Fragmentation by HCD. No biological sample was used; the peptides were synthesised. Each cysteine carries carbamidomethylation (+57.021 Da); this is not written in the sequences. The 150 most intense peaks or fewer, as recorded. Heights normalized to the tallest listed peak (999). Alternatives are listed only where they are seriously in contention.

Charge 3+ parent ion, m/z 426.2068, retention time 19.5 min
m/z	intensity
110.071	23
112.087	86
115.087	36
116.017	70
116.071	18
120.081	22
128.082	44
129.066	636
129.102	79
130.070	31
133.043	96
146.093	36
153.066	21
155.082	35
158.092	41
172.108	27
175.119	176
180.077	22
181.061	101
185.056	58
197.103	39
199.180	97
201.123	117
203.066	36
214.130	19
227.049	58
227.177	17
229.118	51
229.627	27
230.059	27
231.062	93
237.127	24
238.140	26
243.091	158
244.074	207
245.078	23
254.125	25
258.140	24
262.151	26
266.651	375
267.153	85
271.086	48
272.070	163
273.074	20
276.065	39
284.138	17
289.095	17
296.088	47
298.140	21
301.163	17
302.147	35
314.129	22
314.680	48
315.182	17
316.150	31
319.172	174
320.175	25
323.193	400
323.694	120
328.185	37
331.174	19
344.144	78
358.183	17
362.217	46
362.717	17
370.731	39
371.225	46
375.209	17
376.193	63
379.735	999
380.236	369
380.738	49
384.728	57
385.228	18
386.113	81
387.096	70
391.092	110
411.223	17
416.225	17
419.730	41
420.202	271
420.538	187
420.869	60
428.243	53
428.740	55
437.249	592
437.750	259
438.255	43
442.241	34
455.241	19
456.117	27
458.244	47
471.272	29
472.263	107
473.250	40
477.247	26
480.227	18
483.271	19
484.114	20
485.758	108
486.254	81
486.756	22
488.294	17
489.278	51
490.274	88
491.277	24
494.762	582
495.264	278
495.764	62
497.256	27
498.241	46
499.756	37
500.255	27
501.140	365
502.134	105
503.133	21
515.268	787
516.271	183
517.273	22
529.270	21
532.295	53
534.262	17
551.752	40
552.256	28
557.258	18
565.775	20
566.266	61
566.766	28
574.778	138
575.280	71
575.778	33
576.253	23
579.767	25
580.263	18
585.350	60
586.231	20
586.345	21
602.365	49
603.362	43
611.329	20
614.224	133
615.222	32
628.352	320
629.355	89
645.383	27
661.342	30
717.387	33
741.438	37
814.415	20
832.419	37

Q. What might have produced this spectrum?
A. QCDDLIGRGSR, confident, 99%

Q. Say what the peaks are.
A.
112.087 Imm-R-NH3
133.043 Imm-C(cam)
158.092 y1-NH3
175.119 y1
199.180 int(LI-CO)
201.123 int(DL-CO)
203.066 int(DD-CO)
214.130 int(GR)
227.177 int(LI)
229.118 int(DL)
229.627 y4-NH3++
231.062 int(DD)
238.140 y4++
258.140 y5-NH3++
262.151 y2
266.651 y5++
267.153 y5++ iso1
271.086 b2-H2O
272.070 b2-NH3
273.074 b2-NH3 iso1
276.065 int(CD)
289.095 b2
301.163 y3-H2O
302.147 y3-NH3
314.680 y6-NH3++
315.182 y6-NH3++ iso1
319.172 y3
320.175 y3 iso1
323.193 y6++
323.694 y6++ iso1
344.144 int(DDL)
358.183 int(GRGS)
370.731 y7-H2O++
371.225 y7-NH3++
379.735 y7++
380.236 y7++ iso1
380.738 y7++ iso2
386.113 b3-H2O
387.096 b3-NH3
391.092 int(CDD)
420.202 prec-H2O+++
420.538 prec-H2O+++ iso1
420.869 prec-H2O+++ iso2
428.243 y8-H2O++
428.740 y8-NH3++
437.249 y8++
437.750 y8++ iso1
438.255 y8++ iso2
458.244 y4-NH3
485.758 y9-H2O++
486.254 y9-H2O++ iso1
486.756 y9-H2O++ iso2
494.762 y9++
495.264 y9++ iso1
495.764 y9++ iso2
501.140 b4-H2O
515.268 y5-NH3
516.271 y5-NH3 iso1
517.273 y5-NH3 iso2
532.295 y5
551.752 b10++
552.256 b10++ iso1
565.775 y10-H2O++
566.266 y10-NH3++
566.766 y10-NH3++ iso1
574.778 y10++
575.280 y10++ iso1
575.778 y10++ iso2
614.224 b5-H2O
628.352 y6-NH3
629.355 y6-NH3 iso1
645.383 y6
741.438 y7-NH3

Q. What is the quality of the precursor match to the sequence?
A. Theory gives m/z 426.2069; the error is then -0.3 ppm.

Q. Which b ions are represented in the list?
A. b2 and b10.

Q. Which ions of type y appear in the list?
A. y1, y2, y3, y4, y5, y6, y7, y8, y9 and y10.

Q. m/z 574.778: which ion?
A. mz=574.778; ion=y10++; description=the last 10 residues (CDDLIGRGSR), charge 2+